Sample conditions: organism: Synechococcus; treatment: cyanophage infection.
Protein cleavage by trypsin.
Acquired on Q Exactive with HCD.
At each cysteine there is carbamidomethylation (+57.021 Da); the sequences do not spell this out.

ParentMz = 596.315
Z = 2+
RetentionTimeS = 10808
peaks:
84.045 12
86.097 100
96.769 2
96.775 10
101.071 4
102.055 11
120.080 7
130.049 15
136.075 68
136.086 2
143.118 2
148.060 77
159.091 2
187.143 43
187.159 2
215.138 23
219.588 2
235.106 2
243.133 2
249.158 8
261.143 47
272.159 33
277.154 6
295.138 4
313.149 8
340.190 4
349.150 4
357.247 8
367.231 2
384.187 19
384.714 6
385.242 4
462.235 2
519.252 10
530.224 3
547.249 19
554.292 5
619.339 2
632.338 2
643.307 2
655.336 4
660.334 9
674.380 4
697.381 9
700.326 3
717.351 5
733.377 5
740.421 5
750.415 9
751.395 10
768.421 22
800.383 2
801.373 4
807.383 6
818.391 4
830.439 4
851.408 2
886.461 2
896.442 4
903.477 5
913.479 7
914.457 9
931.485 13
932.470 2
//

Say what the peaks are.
{"y1 +E": 148.060, "y2 +I": 261.143, "y7": 807.383, "b2 +TL": 215.138, "b3 +G": 272.159, "b4 +L": 385.242, "b7 +PTN": 697.381, "b8 +A": 768.421, "b9 +Y": 931.485, "y1-H2O": 130.049, "y2-H2O": 243.133, "b4-H2O": 367.231, "b8-H2O": 750.415, "b8-NH3": 751.395, "b9-H2O": 913.479, "b9-NH3": 914.457, "a2": 187.143, "a4": 357.247, "a8": 740.421, "internal AY": 235.106, "internal YI-CO": 249.158, "internal YI": 277.154, "internal PTN-H2O": 295.138, "internal PTN": 313.149, "internal NAY": 349.150, "internal PTNA": 384.187, "internal NAYI": 462.235, "internal PTNAY": 547.249, "internal PTNAYI": 660.334, "immonium E-H2O": 84.045, "immonium L/I": 86.097, "immonium E": 102.055, "immonium Y": 136.075}

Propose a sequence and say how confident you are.
TLGLPTNAYIE (99%)